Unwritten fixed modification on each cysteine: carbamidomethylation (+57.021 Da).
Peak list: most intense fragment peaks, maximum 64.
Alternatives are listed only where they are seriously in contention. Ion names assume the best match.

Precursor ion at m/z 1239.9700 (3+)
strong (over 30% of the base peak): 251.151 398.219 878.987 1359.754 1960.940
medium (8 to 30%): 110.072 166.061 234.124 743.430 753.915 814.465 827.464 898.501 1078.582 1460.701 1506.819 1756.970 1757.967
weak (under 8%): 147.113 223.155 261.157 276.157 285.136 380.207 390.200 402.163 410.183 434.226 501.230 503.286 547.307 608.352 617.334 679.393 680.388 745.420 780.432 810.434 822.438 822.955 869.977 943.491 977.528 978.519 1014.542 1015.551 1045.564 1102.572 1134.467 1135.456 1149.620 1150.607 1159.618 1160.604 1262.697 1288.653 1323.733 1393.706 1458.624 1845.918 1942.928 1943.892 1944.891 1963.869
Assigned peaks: 147.113 (y1 +K), 261.157 (y2 +N), 390.200 (y3 +E), 503.286 (y4 +L), 827.464 (y7 +PNI), 898.501 (y8 +A), 1045.564 (y9 +F), 1102.572 (y10 +G), 1159.618 (y11 +G), 1288.653 (y12 +E), 1460.701 (y14 +GD), 1845.918 (y18), 1960.940 (y19 +D), 1757.967 (b14), 810.434 (y7-NH3), 1942.928 (y19-H2O), 1943.892 (y19-NH3), 1014.542 (b17-NH3++), 1149.620 (b20-NH3++), 402.163 (int. DATN), 110.072 (Imm-H), 1944.891 (y19-NH3 isotope)
Possible peptides:
1) [Acetyl]-YHNLKNVIKEKYGKDATNVGDEGGFAPNILENK | very likely, 90%
Modified residues: acetylation on the N-terminus; Theoretical neutral mass: 3716.8798 Da; Matched intensity: 28%; Backbone bonds with an ion: 13 of 32; Source protein: Alpha-enolase (ENO1, P06733); Location: 189-221; Taxon: Homo sapiens

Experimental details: This one is from Homo sapiens. The sample: material: cell line. For these spectra the fragmentation method was HCD.